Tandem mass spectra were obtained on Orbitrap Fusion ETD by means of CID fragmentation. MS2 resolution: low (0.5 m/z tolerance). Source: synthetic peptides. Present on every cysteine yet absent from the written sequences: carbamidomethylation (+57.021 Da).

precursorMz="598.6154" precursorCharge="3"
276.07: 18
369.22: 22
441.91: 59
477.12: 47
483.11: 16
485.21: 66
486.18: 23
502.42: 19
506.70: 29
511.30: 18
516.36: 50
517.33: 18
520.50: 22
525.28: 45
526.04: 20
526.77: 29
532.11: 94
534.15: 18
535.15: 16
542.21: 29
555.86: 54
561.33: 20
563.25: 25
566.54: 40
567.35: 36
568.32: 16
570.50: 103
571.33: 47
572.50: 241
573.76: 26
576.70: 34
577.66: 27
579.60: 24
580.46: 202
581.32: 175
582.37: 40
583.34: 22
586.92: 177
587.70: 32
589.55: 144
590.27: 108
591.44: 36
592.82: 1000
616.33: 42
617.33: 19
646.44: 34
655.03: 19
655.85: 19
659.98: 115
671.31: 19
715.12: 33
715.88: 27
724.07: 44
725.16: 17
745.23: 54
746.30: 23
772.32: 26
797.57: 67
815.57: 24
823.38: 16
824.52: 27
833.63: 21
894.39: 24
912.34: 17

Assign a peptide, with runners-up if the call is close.
EAFQHEVAHEMPPGSK - 0.99

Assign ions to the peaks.
441.91: y8++, 485.21: y5, 486.18: y5 isotope, 525.28: b9++, 526.77: y10++, 532.11: y14+++, 589.55: b10++, 592.82: precursor-H2O+++, 616.33: y6, 617.33: y6 isotope, 659.98: y12++, 745.23: y7, 746.30: y7 isotope, 797.57: y14++